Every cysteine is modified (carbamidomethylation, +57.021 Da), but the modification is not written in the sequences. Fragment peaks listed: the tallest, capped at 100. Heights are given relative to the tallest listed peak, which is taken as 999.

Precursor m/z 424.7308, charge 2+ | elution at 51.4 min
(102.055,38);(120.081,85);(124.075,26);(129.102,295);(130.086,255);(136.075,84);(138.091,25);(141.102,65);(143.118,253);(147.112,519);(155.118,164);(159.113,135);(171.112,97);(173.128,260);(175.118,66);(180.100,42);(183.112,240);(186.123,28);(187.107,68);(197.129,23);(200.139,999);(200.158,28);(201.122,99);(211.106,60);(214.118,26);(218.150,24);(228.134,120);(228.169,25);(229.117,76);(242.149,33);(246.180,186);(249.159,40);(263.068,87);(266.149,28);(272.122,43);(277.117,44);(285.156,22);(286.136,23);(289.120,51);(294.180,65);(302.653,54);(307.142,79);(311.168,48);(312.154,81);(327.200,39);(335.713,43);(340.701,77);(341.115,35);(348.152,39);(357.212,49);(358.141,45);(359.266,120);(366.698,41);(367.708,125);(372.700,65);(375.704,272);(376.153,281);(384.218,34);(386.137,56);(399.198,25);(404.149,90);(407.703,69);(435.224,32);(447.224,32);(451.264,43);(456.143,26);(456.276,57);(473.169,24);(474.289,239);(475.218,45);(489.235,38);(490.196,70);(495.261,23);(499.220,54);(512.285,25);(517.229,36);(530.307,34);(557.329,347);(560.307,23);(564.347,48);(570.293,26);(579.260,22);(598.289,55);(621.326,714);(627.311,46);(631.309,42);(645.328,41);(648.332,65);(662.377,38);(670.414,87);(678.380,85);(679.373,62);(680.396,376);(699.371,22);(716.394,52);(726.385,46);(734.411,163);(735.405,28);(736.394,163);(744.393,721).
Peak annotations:
m/z 200.139: a2
m/z 621.326: y5
m/z 147.112: y1
m/z 557.329: y5-CH4SO
m/z 129.102: y1-H2O
m/z 376.153: int(LM[Oxidation]D)
m/z 130.086: y1-NH3
m/z 474.289: y4
m/z 246.180: y2
m/z 734.411: y6
m/z 367.708: y6^2
m/z 359.266: y3
m/z 228.134: b2
m/z 670.414: y6-CH4SO
m/z 490.196: b4
m/z 211.106: b2-NH3
m/z 456.276: y4-H2O
m/z 302.653: y5-NH3^2
m/z 716.394: y6-H2O
m/z 311.168: y5^2
m/z 358.141: b3-NH3
m/z 475.218: int(M[Oxidation]DLV)
m/z 489.235: int(LM[Oxidation]DL)
m/z 228.169: y2-H2O
m/z 473.169: b4-NH3
Peptide: NLM[Oxidation]DLVK
Match confidence: 50%
Competing matches: NIM[Oxidation]DLVK (50%)

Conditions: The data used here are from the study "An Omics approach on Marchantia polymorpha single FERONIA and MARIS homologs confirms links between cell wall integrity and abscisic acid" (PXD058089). The material is from Marchantia polymorpha. The sample: run type: fraction series; material: thallus with rhizoids; pooled conditions: Tak-1, Tak-2, Mpfer-1, Mpmri-1; extract: strong cation exchange fractionation; fraction: SCX fraction 5. Proteolytic enzyme: trypsin. Data were collected with HCD fragmentation on Q Exactive Plus.